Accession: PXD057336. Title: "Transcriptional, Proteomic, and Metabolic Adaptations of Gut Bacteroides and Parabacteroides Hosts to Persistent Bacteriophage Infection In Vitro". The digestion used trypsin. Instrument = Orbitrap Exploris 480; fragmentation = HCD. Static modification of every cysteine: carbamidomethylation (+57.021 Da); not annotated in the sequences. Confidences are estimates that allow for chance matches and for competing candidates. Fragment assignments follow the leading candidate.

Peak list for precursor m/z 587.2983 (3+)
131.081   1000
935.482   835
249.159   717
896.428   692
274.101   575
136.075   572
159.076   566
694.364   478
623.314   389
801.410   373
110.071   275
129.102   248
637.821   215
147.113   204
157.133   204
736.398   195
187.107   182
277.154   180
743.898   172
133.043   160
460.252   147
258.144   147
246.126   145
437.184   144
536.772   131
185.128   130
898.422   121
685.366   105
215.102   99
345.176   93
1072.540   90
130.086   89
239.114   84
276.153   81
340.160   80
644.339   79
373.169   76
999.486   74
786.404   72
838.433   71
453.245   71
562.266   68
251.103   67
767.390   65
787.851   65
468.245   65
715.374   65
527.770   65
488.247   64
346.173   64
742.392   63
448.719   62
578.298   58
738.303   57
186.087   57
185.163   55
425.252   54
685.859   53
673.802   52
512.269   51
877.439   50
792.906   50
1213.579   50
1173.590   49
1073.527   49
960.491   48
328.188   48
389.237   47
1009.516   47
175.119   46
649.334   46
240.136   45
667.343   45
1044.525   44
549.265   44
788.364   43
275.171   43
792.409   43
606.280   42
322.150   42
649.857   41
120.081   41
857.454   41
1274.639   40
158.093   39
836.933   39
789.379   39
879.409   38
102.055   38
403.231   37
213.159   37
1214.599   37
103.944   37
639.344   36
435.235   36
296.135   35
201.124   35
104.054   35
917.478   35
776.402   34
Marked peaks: 102.055: E immonium, 110.071: H immonium, 129.102: y1-H2O, 130.086: y1-NH3, 131.081: a2, 136.075: Y immonium, 147.113: y1, 157.133: internal AL-CO, 159.076: b2, 185.128: internal AL, 185.163: internal VL-CO, 187.107: internal DV-CO, 213.159: internal VL, 215.102: internal DV, 239.114: internal TH, 251.103: internal SY, 258.144: y2-H2O, 274.101: b3, 276.153: y2, 322.150: internal TTH-H2O, 328.188: internal DVL, 340.160: internal TTH, 345.176: a4, 373.169: b4, 389.237: y3, 453.245: internal LTTH, 468.245: y9²⁺, 488.247: b10-H2O²⁺, 527.770: y10-H2O²⁺, 536.772: y10²⁺, 578.298: y11-H2O²⁺, 637.821: y12²⁺, 685.366: y13-H2O²⁺, 685.859: y13-NH3²⁺, 694.364: y13²⁺, 743.898: y14²⁺, 767.390: y7, 792.409: y15-H2O²⁺, 792.906: y15-NH3²⁺, 801.410: y15²⁺, 836.933: y16²⁺, 838.433: y8, 917.478: y9-H2O, 935.482: y9, 1072.540: y10, 1173.590: y11, 1274.639: y12
Leading candidate: SADVLTTHPAGSYALEK
Estimated probability: 99%
Formula: C77H122N20O27
Intensity explained: 62%
Bond coverage: 13 of 16
Neutral mass: 1758.873 Da
Likely co-fragmented peptide: YICIYGGAQK, charge 2, m/z 586.79; its peaks: 275.171: y2, 277.154: b2, 403.231: y4, 437.184: b3, 460.252: y5, 623.314: y6, 736.398: y7, 896.428: y8, 1009.516: y9